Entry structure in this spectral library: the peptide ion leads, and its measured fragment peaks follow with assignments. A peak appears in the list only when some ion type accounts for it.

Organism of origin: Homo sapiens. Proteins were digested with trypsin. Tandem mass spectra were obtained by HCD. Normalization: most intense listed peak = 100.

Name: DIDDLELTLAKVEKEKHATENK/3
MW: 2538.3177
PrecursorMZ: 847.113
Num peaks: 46
129.102 8 y(1)-H2O
147.112 2 y(1)
200.139 3 internal AK
201.123 100 a(2)
215.138 5 internal LT
229.117 23 b(2)
231.060 3 internal DD
243.133 5 internal LE
261.155 7 y(2)
326.133 2 b(3)-H2O
326.170 2 internal ELT-H2O
344.144 15 b(3)
344.180 3 internal ELT
358.159 3 internal DLE
390.197 2 y(3)
459.170 19 b(4)
473.185 8 internal DDLE
491.243 7 y(4)
544.263 2 a(5)
562.280 6 y(5)
572.251 4 b(5)
681.330 2 y(6)-H2O
699.338 10 y(6)
720.894 3 y(12)²⁺
756.407 4 y(13)²⁺
804.445 3 y(14)-NH3²⁺
812.951 4 y(14)²⁺
827.433 4 y(7)
863.475 11 y(15)²⁺
911.013 3 y(16)-H2O²⁺
911.506 4 y(16)-NH3²⁺
920.018 8 y(16)²⁺
920.517 12 y(16)²⁺ iso1
956.475 3 y(8)
975.527 3 y(17)-H2O²⁺
976.031 5 y(17)-NH3²⁺
984.537 16 y(17)²⁺
1041.079 7 y(18)²⁺
1084.562 5 y(9)
1098.598 4 y(19)²⁺
1147.098 3 y(20)-H2O²⁺
1156.105 14 y(20)²⁺
1213.611 7 y(10)
1312.681 7 y(11)
1440.776 8 y(12)
1511.811 6 y(13)
Confidence: 99%

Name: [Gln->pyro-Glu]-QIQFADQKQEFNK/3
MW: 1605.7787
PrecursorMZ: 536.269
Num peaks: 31
120.082 44 F immonium
129.103 62 y(1)-H2O
130.087 22 y(1)-NH3
147.113 25 y(1)
191.119 15 internal FA-CO
197.129 100 a(2)
207.114 6 b(2)-H2O
219.114 9 internal FA
225.124 34 b(2)
242.151 7 internal IQ
244.094 10 internal DQ
244.130 10 y(2)-NH3
261.157 20 y(2)
334.142 8 internal FAD
353.184 79 b(3)
408.227 24 y(3)
452.240 19 y(7)-H2O²⁺
452.734 32 y(7)-NH3²⁺
461.247 8 y(7)²⁺
500.252 10 b(4)
518.760 11 y(8)²⁺
554.279 15 y(9)²⁺
627.813 13 y(10)²⁺
647.319 9 y(5)-H2O
648.303 21 y(5)-NH3
665.328 22 y(5)
683.326 9 y(11)-NH3²⁺
775.406 6 y(6)-H2O
793.424 14 y(6)
904.456 8 y(7)-NH3
1036.505 7 y(8)
Confidence: 99%

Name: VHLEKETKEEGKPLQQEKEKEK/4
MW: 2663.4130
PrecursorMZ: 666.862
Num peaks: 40
110.071 16 H immonium
129.102 100 y(1)-H2O
130.086 14 y(1)-NH3
147.113 35 y(1)
186.124 12 internal GK
209.140 22 a(2)
223.155 9 internal HL-CO
230.150 10 internal TK
237.135 96 b(2)
240.135 21 b(4)²⁺
251.150 14 internal HL
258.145 11 y(2)-H2O
276.155 13 y(2)
350.218 23 b(3)
404.249 13 y(3)
479.262 11 b(4)
500.271 10 internal LEKE
628.844 18 y(10)²⁺
642.093 70 y(21)⁴⁺
642.344 86 y(21)⁴⁺ iso1
643.681 13 y(16)³⁺
662.607 26 prec-NH3⁴⁺
692.890 9 y(11)²⁺
704.878 10 b(12)²⁺
705.377 10 b(12)²⁺ iso1
718.387 11 b(6)-H2O
721.405 20 y(12)²⁺
729.400 16 y(18)³⁺
772.412 13 y(19)³⁺
785.926 17 y(13)²⁺
790.431 9 y(6)
810.102 57 y(20)³⁺
841.442 13 y(14)-H2O²⁺
841.941 20 y(14)-NH3²⁺
850.448 30 y(14)²⁺
918.490 12 y(7)
1029.538 13 y(17)²⁺
1094.579 10 b(9)
1158.106 9 y(19)²⁺
1256.680 20 y(10)
Confidence: 99%

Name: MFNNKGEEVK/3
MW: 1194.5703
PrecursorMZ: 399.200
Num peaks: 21
120.082 39 F immonium
129.104 23 y(1)-H2O
130.088 15 y(1)-NH3
147.114 27 y(1)
187.072 5 internal GE
228.174 3 y(2)-H2O
246.184 29 y(2)
251.123 38 a(2)
262.120 5 internal FN
316.117 7 internal GEE
357.214 6 y(3)-H2O
402.223 4 y(7)²⁺
450.727 17 y(8)-NH3²⁺
459.239 28 y(8)²⁺
504.271 4 y(4)
524.262 5 y(9)-NH3²⁺
532.777 100 y(9)²⁺
561.288 34 y(5)
689.388 7 y(6)
786.393 4 y(7)-NH3
803.425 5 y(7)
Confidence: 99%